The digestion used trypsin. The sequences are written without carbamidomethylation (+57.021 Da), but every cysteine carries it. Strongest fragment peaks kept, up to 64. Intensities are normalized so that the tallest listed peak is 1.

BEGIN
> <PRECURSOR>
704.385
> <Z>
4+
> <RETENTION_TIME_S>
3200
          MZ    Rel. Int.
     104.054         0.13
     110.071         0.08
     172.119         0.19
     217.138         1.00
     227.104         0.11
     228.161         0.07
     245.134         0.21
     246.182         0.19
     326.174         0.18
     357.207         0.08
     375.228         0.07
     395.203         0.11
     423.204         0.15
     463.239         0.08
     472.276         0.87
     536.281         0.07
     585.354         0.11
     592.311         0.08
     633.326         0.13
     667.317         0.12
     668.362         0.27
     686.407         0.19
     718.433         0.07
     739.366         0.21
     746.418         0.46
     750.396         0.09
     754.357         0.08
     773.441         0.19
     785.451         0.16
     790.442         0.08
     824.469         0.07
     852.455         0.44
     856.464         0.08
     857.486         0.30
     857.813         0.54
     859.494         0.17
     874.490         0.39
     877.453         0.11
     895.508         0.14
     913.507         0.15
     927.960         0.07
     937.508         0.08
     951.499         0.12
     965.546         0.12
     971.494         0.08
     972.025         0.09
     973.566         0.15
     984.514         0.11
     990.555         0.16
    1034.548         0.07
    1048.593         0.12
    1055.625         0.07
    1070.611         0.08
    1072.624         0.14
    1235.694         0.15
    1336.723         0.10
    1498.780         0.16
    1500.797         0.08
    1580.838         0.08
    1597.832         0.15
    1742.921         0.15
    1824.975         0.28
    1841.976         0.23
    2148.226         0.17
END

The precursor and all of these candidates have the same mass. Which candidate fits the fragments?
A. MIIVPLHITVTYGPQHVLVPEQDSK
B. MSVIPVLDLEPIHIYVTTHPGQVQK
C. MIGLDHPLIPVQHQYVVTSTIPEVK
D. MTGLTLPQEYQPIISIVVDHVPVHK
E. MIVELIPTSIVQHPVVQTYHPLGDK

C = MIGLDHPLIPVQHQYVVTSTIPEVK. The matched b and y ions number 3 for A, 0 for B, 20 for C, 1 for D and 2 for E.

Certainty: 99%
Annotation: 104.054 (imm. M), 110.071 (imm. H), 217.138 (a2), 227.104 (internal-PE), 245.134 (b2), 246.182 (y2), 326.174 (internal-PEV), 357.207 (y3-H2O), 375.228 (y3), 472.276 (y4), 585.354 (y5), 667.317 (b6), 686.407 (y6), 773.441 (y7), 856.464 (y8-H2O), 857.486 (y23 3+), 857.813 (y23 3+ isotope), 874.490 (y8), 877.453 (b8), 973.566 (y9), 990.555 (b9), 1072.624 (y10), 1235.694 (y11), 1500.797 (y13), 1742.921 (b15), 1824.975 (y16), 1841.976 (b16), 2148.226 (y19)